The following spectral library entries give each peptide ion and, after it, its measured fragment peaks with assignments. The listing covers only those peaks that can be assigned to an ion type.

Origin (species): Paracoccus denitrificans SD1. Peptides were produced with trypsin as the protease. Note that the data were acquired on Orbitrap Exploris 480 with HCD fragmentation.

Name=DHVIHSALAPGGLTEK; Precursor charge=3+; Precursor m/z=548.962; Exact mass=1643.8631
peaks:
129.102; 0.17 <y1-H2O> | 130.086; 0.14 <y1-NH3> | 147.113; 0.21 <y1> | 157.134; 0.07 <internal AL-CO> | 159.076; 0.05 <internal SA> | 185.129; 0.05 <internal AL> | 212.103; 0.07 <internal PGG> | 225.098; 0.06 <a2> |
253.093; 0.28 <b2> | 301.656; 0.20 <b5++> | 325.188; 0.07 <internal PGGL> | 336.166; 0.31 <b6-H2O++> | 345.171; 0.38 <b6++> | 351.195; 0.57 <y7++> | 352.160; 0.14 <b3> | 371.685; 0.49 <b7-H2O++> |
377.203; 0.10 <y3> | 380.690; 0.63 <b7++> | 428.228; 0.06 <b8-H2O++> | 437.233; 0.23 <b8++> | 465.246; 0.12 <b4> | 472.752; 0.06 <b9++> | 547.307; 0.05 <y5> | 555.277; 0.07 <internal PGGLTE> |
602.307; 0.10 <b5> | 604.330; 0.25 <y6> | 683.371; 0.08 <y7-H2O> | 701.382; 1.00 <y7> | 742.359; 0.13 <b7-H2O> | 760.371; 0.15 <b7> | 772.421; 0.27 <y8> | 873.454; 0.12 <b8> |
885.498; 0.11 <y9> | 944.490; 0.10 <b9>
END
ID confidence: secure

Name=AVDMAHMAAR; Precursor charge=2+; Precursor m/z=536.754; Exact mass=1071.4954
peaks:
104.053; 0.13 <imm M> | 110.072; 0.25 <imm H> | 112.087; 0.05 <imm R-NH3> | 143.118; 1.00 <a2> | 158.092; 0.08 <y1-NH3> | 171.113; 0.33 <b2> | 175.119; 0.45 <y1> | 246.156; 0.27 <y2> |
286.139; 0.48 <b3> | 293.148; 0.24 <y5++> | 317.193; 0.16 <y3> | 328.669; 0.11 <y6++> | 394.188; 0.15 <y7++> | 448.234; 0.27 <y4> | 451.700; 0.26 <y8++> | 501.237; 0.17 <y9++> |
787.373; 0.16 <y7> | 902.397; 0.62 <y8>
END
ID confidence: secure

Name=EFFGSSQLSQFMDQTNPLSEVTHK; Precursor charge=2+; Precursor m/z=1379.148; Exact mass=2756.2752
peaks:
239.114; 0.09 <internal TH> | 249.122; 0.10 <a2> | 266.161; 0.08 <y2-H2O> | 277.117; 0.14 <b2> | 284.171; 0.25 <y2> | 385.219; 0.40 <y3> | 406.176; 0.08 <b3-H2O> | 463.199; 0.12 <b4-H2O> |
484.287; 0.27 <y4> | 550.229; 0.18 <b5-H2O> | 568.243; 0.10 <b5> | 613.331; 0.22 <y5> | 637.266; 0.11 <b6-H2O> | 700.361; 0.42 <y6> | 765.314; 0.18 <b7-H2O> | 783.329; 0.22 <b7> |
868.417; 0.07 <a8> | 878.406; 0.34 <b8-H2O> | 892.489; 0.07 <y8-H2O> | 896.413; 0.33 <b8> | 910.498; 1.00 <y8> | 965.427; 0.12 <b9-H2O> | 983.450; 0.10 <b9> | 1024.543; 0.36 <y9> |
1093.498; 0.11 <b10-H2O> | 1095.524; 0.12 <y19++> | 1111.513; 0.10 <b10> | 1125.589; 0.35 <y10> | 1167.552; 0.13 <y21++> | 1232.579; 0.09 <y22-NH3++> | 1236.623; 0.21 <y11-NH3> | 1240.561; 0.15 <b11-H2O> |
1241.093; 0.17 <y22++> | 1241.584; 0.28 <y22++ iso1> | 1253.649; 0.47 <y11> | 1258.583; 0.14 <b11> | 1368.677; 0.48 <y12> | 1370.146; 0.32 <precursor-H2O++> | 1370.643; 0.63 <precursor-NH3++> | 1371.610; 0.13 <b12-H2O> |
1499.717; 0.59 <y13> | 1646.779; 0.67 <y14> | 1733.757; 0.07 <b15> | 1757.827; 0.25 <y15-NH3> | 1774.847; 0.21 <y15> | 1843.876; 0.11 <y16-H2O> | 1844.857; 0.13 <y16-NH3> | 1861.877; 0.97 <y16> |
1974.965; 0.35 <y17>
END
ID confidence: secure

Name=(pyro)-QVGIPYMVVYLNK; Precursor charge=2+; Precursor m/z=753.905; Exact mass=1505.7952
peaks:
129.102; 0.07 <y1-H2O> | 130.086; 0.02 <y1-NH3> | 136.076; 0.03 <imm Y> | 147.113; 0.05 <y1> | 183.113; 0.05 <a2> | 211.107; 0.11 <b2> | 231.116; 0.02 <internal MV> | 233.128; 0.42 <internal PY-CO> |
235.144; 0.01 <internal VY-CO> | 240.134; 0.04 <a3> | 243.146; 0.02 <y2-H2O> | 244.129; 0.03 <y2-NH3> | 249.161; 0.01 <internal YL-CO> | 261.123; 0.35 <internal PY> | 261.155; 0.14 <y2> | 263.139; 0.02 <internal VY> |
268.129; 0.07 <b3> | 277.154; 0.02 <internal YL> | 330.184; 0.03 <internal MVV> | 353.218; 0.87 <a4> | 357.213; 0.01 <y3-NH3> | 362.206; 0.03 <internal VVY> | 374.240; 0.12 <y3> | 381.213; 0.12 <b4> |
391.198; 0.02 <internal YLN> | 392.163; 0.28 <internal PYM> | 394.180; 0.01 <internal YMV> | 475.291; 0.02 <internal VVYL> | 491.232; 0.32 <internal PYMV> | 493.247; 0.04 <internal YMVV> | 520.276; 0.02 <y4-NH3> | 537.303; 0.33 <y4> |
563.801; 0.23 <y9++> | 590.300; 0.23 <internal PYMVV> | 619.346; 0.01 <y5-NH3> | 636.371; 0.22 <y5> | 641.329; 0.03 <b6> | 735.439; 0.19 <y6> | 849.448; 0.01 <y7-NH3> | 866.475; 0.41 <y7> |
1029.543; 0.15 <y8> | 1109.565; 0.04 <y9-NH3> | 1126.596; 1.00 <y9>
END
ID confidence: secure